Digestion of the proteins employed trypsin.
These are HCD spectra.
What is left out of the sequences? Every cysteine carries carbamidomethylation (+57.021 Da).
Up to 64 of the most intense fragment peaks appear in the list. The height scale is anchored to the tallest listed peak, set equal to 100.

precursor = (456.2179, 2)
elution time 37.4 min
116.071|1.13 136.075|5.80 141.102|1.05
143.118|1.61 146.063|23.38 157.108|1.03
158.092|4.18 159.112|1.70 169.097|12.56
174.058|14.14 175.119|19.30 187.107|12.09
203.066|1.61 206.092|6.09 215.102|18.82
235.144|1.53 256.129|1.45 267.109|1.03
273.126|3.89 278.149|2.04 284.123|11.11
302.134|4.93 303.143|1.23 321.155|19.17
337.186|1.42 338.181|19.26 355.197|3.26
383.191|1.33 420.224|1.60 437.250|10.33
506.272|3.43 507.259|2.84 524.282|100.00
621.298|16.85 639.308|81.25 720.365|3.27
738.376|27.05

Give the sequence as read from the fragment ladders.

The precursor ion (m/z 456.2179, charge 2+) has a neutral mass of 910.421 Da.

Here is the y series, read from the C-terminus and starting from water plus a proton (19.018):
y1 175.119: +156.101 = R
y2 338.181: +163.062 = Y
y3 437.250: +99.069 = V
y4 524.282: +87.032 = S
y5 639.308: +115.026 = D
y6 738.376: +99.068 = V
Final y -> MH+: 173.05 = M with the terminal +42.01

b-ion series, N-terminus onward, starting at 1.007 (a proton):
b1 174.058: +173.051 = M with the terminal +42.01
b2 273.126: +99.068 = V

The peptide comes out as [Acetyl]-MVDSVYR, calculated mass 910.422 Da.

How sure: very high
Labelled peaks: 524.28 is y4+, 639.31 is y5+, 738.38 is y6+, 146.06 is a1+, 175.12 is y1+, 338.18 is y2+, 321.16 is y2-NH3+, 215.10 is internal-VD, 621.30 is y5-H2O+, 174.06 is b1+, 169.10 is internal-SV-H2O, 187.11 is internal-SV, 284.12 is internal-VDS-H2O, 437.25 is y3+, 136.08 is Y immonium, 302.13 is internal-VDS, 158.09 is y1-NH3+, 273.13 is b2+, 506.27 is y4-H2O+, 720.37 is y6-H2O+, 507.26 is y4-NH3+, 159.11 is internal-SV-CO, 203.07 is internal-DS, 420.22 is y3-NH3+, 157.11 is y1-H2O+